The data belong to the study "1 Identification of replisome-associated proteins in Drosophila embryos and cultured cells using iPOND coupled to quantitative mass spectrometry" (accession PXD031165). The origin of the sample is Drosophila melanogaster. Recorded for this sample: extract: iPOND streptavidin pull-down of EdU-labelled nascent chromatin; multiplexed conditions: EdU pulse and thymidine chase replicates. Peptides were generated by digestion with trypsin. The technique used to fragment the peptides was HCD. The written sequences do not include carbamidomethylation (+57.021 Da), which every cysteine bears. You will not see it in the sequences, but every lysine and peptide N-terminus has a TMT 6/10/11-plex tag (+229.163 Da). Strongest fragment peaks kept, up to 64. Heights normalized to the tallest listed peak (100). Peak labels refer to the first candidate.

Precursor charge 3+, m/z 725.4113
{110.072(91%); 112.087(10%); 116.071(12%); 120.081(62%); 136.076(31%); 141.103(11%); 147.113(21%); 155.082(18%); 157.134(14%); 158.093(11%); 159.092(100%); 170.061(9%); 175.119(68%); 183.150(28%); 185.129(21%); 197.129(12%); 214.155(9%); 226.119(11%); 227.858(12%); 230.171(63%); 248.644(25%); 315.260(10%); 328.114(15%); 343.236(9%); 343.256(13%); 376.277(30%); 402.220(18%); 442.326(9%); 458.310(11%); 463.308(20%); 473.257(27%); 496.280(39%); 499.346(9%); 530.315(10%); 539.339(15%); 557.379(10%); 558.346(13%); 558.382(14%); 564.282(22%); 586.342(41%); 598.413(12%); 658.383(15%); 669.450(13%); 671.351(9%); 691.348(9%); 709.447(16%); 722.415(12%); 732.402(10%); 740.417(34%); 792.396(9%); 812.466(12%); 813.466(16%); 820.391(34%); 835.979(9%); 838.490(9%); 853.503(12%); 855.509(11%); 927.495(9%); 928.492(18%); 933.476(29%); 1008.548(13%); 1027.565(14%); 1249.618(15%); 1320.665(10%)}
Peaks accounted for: y1 at 175.119, y10 at 1249.618, b1 at 343.256, b2 at 442.326, b6^2+ at 463.308, b9^2+ at 658.383, b10^2+ at 722.415, b12^2+ at 835.979, y1-17 at 158.093, a1 at 315.260, R-17 immonium at 112.087, F immonium at 120.081, intact tag at 230.171
Interpretation: IVLRVDNFEQLNSLER
Estimated probability: 0.90
Alternative assignments: none
PTMs: only the fixed ones
Calculated monoisotopic mass: 2173.2058 Da
Error: +2.9 ppm
Bond coverage: 7 of 15
Protein: peptidyl-tRNA hydrolase (Dmel\CG17327, Q9VG06)
Position in protein: 76-91
Organism: Drosophila melanogaster
Precursor neutral mass: 2173.212 Da
Order not shown by the fragments: L3-D6, N7-E9, L11-N12, S13-E15